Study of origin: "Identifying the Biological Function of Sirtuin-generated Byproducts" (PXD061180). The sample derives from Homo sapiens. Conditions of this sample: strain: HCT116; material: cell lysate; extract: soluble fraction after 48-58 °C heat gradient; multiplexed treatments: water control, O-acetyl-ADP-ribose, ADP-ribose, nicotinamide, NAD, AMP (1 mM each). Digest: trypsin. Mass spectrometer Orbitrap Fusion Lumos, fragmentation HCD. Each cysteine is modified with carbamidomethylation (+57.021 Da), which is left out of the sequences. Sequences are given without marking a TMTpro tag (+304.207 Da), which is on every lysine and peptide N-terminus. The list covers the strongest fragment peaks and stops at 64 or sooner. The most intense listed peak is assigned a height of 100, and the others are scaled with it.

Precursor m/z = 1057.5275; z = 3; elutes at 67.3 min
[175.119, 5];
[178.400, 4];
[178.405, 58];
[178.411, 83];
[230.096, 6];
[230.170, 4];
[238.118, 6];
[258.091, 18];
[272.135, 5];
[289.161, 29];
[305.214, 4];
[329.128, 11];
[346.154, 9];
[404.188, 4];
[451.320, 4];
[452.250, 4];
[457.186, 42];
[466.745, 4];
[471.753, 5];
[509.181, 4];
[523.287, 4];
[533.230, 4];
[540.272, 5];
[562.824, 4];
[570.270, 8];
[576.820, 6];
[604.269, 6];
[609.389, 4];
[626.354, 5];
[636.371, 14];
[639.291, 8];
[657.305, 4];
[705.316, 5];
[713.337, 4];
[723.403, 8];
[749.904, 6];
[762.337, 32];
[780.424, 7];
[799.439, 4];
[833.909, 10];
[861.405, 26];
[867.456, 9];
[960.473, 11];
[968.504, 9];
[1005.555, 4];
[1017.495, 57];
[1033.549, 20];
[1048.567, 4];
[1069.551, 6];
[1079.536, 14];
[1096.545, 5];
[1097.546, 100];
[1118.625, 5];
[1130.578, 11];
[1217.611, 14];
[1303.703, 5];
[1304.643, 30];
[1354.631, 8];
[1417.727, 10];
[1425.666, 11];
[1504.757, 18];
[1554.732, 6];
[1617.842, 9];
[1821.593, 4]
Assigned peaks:
1097.55  b8
1017.50  y10
457.19  int PCAQ
762.34  y7
1304.64  y13
289.16  y2
861.41  y8
1033.55  b8-CH4SO
1504.76  y15
258.09  int PC
1217.61  y12
1079.54  b8-H2O
636.37  b3
1425.67  b11
1130.58  y11
960.47  y9
329.13  int PCA
1417.73  y14
867.46  b6
1617.84  y16
968.50  b7
723.40  b4
1354.63  b10
570.27  int PCAQL
780.42  b5
1069.55  a8
604.27  y5
230.10  int PC-CO
175.12  y1
272.14  y2-NH3
705.32  y6
404.19  y3
452.25  b1
523.29  b2
305.21  cleaved tag
533.23  y4
657.31  int PCAQLS
Candidates:
1) M[Oxidation]ALSGSTEPCAQLSISSIGVVGTAEDNR 99%
Modified residues: oxidation on M1
Precursor mass error: +1.6 ppm
Explained intensity: 68%
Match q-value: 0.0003
Observed mass: 3169.561 Da
Residues whose order the peaks leave open: P9-C10